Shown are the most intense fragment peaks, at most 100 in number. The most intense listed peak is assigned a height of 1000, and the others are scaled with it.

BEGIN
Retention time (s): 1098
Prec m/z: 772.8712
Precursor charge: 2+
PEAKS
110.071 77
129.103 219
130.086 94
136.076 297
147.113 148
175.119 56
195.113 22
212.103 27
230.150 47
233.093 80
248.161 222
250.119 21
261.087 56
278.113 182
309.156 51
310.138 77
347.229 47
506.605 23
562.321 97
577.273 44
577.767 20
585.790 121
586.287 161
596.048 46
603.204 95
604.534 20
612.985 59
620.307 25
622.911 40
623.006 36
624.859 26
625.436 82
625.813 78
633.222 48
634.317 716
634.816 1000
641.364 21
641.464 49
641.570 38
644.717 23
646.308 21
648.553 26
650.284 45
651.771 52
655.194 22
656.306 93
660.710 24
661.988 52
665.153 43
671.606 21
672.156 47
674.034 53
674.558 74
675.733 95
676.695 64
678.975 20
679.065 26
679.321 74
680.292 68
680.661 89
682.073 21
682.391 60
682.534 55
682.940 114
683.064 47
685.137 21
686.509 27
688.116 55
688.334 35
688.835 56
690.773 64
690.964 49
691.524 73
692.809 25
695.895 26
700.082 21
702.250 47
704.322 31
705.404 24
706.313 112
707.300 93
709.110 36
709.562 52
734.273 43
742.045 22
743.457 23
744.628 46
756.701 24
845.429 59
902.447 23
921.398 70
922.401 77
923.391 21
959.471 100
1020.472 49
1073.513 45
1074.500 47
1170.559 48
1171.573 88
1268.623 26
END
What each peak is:
* 147.113 = y1
* 248.161 = y2
* 347.229 = y3
* 562.321 = y5
* 845.429 = y8
* 902.447 = y9
* 959.471 = y10
* 1073.513 = y11
* 1170.559 = y12
* 585.790 = y12^2
* 634.317 = y13^2
* 278.113 = b2
* 129.103 = y1-18
* 130.086 = y1-17
* 230.150 = y2-18
* 577.273 = y12-17^2
* 625.813 = y13-17^2
* 261.087 = b2-17
* 250.119 = a2
* 212.103 = internal-GGP
* 309.156 = internal-NPP
* 136.076 = Imm-Y
* 586.287 = y12^2 iso1
* 634.816 = y13^2 iso1
Candidate peptides:
1) YNPPNGGPADTNVTK - 99%
Modifications: none
Chemical formula: C66H101N19O24
Monoisotopic mass: 1543.7267 Da
Error: +0.8 ppm
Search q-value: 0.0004
Precursor neutral mass: 1543.728 Da
Order not shown by the fragments: Y1-N2, P8-D10, T11-N12

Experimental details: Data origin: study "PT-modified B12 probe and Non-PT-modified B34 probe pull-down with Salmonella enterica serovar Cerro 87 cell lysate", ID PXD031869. Species sampled: Salmonella enterica subsp. enterica serovar Cerro. The sample: strain: Cerro 87; material: cell lysate pull-down; medium: LB; treatment: PT-modified DNA probe B12 pull-down. Enzyme: trypsin. Instrument used: Q Exactive.